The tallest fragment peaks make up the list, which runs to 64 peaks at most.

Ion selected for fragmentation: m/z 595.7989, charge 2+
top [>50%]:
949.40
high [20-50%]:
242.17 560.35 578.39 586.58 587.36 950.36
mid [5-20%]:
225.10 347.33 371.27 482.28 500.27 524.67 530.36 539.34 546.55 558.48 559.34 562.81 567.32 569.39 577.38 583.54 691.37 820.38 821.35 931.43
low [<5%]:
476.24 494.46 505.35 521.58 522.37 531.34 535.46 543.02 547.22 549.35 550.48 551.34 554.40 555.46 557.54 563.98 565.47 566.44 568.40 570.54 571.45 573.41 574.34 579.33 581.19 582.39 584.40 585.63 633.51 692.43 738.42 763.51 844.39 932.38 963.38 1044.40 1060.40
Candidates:
1. LQEETNESLK 0.99
Modified residues: none; Calculated mass: 1189.5826 Da; Precursor error: +0.5 ppm; Explained intensity: 50%; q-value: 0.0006; Measured neutral mass: 1189.583 Da
Fragment matches: 225.10 -> b2-NH3+, 242.17 -> b2+, 347.33 -> y3+, 371.27 -> b3+, 476.24 -> y4+, 482.28 -> b4-H2O+, 500.27 -> b4+, 530.36 -> y9-H2O++, 539.34 -> y9++, 586.58 -> prec-H2O++, 691.37 -> y6+, 692.43 -> y6+ isotope, 820.38 -> y7+, 821.35 -> y7+ isotope, 844.39 -> b7+, 949.40 -> y8+, 950.36 -> y8+ isotope

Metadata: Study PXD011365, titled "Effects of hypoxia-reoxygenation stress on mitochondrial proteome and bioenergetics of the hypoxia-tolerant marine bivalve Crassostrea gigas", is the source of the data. Sample organism: Magallana gigas. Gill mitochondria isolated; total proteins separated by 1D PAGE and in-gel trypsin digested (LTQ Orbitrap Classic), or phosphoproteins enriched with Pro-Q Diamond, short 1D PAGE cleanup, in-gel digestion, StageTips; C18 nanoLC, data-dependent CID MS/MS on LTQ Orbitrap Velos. Experimental condition: material: gill mitochondria; extract: phosphoprotein-enriched mitochondrial proteins. Proteolysis: trypsin. Fragments were measured at unit resolution, so match them within 0.5 m/z.